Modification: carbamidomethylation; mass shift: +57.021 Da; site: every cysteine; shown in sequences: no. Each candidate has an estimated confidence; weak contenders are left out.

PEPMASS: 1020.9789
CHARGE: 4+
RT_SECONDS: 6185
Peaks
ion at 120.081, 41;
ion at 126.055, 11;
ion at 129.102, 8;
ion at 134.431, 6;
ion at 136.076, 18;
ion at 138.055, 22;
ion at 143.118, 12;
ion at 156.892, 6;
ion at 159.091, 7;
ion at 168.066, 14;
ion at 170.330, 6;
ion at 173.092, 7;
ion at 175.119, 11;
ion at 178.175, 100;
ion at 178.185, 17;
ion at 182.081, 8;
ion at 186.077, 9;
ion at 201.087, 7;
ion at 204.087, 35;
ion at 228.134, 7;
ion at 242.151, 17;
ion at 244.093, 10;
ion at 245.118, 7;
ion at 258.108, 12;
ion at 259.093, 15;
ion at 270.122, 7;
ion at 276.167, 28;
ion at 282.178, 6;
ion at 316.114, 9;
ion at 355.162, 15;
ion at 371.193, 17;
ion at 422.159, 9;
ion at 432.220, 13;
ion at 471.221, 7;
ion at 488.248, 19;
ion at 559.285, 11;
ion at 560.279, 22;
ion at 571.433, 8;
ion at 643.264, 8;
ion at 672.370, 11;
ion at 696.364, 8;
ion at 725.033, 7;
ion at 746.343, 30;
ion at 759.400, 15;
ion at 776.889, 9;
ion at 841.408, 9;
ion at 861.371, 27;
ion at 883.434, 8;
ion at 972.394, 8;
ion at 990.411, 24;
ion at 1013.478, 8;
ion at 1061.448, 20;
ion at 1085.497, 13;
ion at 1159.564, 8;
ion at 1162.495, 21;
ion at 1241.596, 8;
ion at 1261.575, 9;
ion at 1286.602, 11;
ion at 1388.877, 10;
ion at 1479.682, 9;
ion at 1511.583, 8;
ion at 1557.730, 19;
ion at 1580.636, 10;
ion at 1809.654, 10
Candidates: {"IGNEGLAADLTDDPDTEEALKEFDFLVTAEDGEGAGEAR": "90%"}
PTMs: none | Theoretical neutral mass: 4079.8607 Da | Precursor error: +6.3 ppm | Backbone bonds with an ion: 11 of 38 | Measured neutral mass: 4079.886 Da
Fragment annotation: y1 at 175.119, y4 at 432.220, y6 at 560.279, y8 at 746.343, y9 at 861.371, y10 at 990.411, y11 at 1061.448, y12 at 1162.495, y13 at 1261.575, b5 at 471.221, b9 at 841.408, y10-H2O at 972.394, a2 at 143.118, int(GLA) at 242.151, int(GEG) at 244.093, int(AAD) at 258.108, int(AED) at 316.114, int(EGLA) at 371.193, imm. F at 120.081

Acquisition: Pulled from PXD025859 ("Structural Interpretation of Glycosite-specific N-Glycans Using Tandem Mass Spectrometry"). Sample conditions: organism: Mus musculus; material: brain; treatment: untreated; extract: MAX glycopeptide enrichment. The digest was prepared with trypsin. MS/MS on Orbitrap Fusion Lumos, fragmentation by HCD.